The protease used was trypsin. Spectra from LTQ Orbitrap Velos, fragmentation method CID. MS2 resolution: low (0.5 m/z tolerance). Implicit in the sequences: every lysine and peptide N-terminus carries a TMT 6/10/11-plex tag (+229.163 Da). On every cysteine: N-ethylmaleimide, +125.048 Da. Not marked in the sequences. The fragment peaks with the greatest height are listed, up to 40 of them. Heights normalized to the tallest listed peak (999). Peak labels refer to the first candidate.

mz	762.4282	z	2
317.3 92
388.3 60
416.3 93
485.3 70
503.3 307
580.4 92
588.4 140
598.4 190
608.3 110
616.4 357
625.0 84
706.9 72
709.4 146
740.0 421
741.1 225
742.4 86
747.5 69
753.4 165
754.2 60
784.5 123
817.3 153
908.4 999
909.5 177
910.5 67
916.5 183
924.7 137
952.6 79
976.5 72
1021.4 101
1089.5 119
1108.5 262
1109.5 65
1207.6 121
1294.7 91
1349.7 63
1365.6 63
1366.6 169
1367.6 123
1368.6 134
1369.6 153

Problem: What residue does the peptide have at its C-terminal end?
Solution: Arginine, written R.

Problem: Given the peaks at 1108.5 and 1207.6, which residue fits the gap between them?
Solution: The separation is 99.1, consistent with valine (V) at residue mass 99.1.

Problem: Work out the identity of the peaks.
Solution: 908.4 y8 | 1108.5 y10 +SI | 1207.6 y11 +V | 317.3 b1 +S | 416.3 b2 +V | 503.3 b3 +S | 616.4 b4 +I | 784.5 b6 +PA | 952.6 b8 +PA | 1349.7 b11 +YYA | 485.3 b3-H2O | 598.4 b4-H2O | 388.3 a2 | 588.4 a4 | 753.4 precursor-H2O^2+ | 909.5 y8 isotope | 1109.5 y10 isotope

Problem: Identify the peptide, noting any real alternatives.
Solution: SVSIPAPAYYAR
Assignment confidence: confident

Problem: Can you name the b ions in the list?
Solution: b1, b2, b3, b4, b6, b8 and b11.